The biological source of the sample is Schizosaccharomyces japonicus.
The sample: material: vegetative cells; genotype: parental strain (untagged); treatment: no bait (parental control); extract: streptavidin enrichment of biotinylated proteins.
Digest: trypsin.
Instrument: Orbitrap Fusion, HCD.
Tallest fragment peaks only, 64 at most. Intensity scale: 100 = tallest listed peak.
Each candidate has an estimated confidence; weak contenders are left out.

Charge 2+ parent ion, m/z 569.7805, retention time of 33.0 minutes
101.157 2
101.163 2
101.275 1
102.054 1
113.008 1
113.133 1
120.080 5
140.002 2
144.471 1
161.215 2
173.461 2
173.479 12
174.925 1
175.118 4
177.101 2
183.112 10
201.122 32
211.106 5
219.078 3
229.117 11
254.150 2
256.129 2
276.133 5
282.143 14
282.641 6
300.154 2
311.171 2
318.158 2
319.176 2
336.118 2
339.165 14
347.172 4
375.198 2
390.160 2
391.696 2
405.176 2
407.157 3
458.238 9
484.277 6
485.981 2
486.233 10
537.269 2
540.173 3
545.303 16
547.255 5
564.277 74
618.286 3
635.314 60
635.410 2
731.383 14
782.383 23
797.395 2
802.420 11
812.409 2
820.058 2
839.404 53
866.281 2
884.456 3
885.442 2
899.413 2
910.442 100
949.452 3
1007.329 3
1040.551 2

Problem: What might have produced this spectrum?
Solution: EVAGFAPYER
Match probability: 0.99

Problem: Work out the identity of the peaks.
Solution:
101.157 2 ?
101.163 2 ?
101.275 1 ?
102.054 1 a1
113.008 1 ?
113.133 1 ?
120.080 5 Imm-F
140.002 2 ?
144.471 1 ?
161.215 2 ?
173.461 2 ?
173.479 12 ?
174.925 1 ?
175.118 4 y1
177.101 2 ?
183.112 10 ?
201.122 32 a2
211.106 5 b2-H2O
219.078 3 ?
229.117 11 b2
254.150 2 ?
256.129 2 ?
276.133 5 internal AGF
282.143 14 b3-H2O
282.641 6 ?
300.154 2 b3
311.171 2 ?
318.158 2 y5++
319.176 2 ?
336.118 2 ?
339.165 14 b4-H2O
347.172 4 internal AGFA
375.198 2 ?
390.160 2 ?
391.696 2 y6++
405.176 2 ?
407.157 3 ?
458.238 9 ?
484.277 6 ?
485.981 2 ?
486.233 10 b5-H2O
537.269 2 ?
540.173 3 ?
545.303 16 ?
547.255 5 y4-NH3
564.277 74 y4
618.286 3 y5-NH3
635.314 60 y5
635.410 2 ?
731.383 14 ?
782.383 23 y6
797.395 2 ?
802.420 11 ?
812.409 2 ?
820.058 2 ?
839.404 53 y7
866.281 2 ?
884.456 3 ?
885.442 2 ?
899.413 2 ?
910.442 100 y8
949.452 3 ?
1007.329 3 ?
1040.551 2 ?

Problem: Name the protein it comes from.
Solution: 60S ribosomal protein L36 (rpl36a, B6K1L0), residues 47 to 56; it is shared, with other genes numbering 1.

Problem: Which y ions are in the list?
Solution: y1, y4, y5, y6, y7 and y8.

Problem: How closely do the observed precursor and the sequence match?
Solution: Expected m/z 569.7800; deviation +0.9 ppm.

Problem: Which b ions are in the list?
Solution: b2 and b3.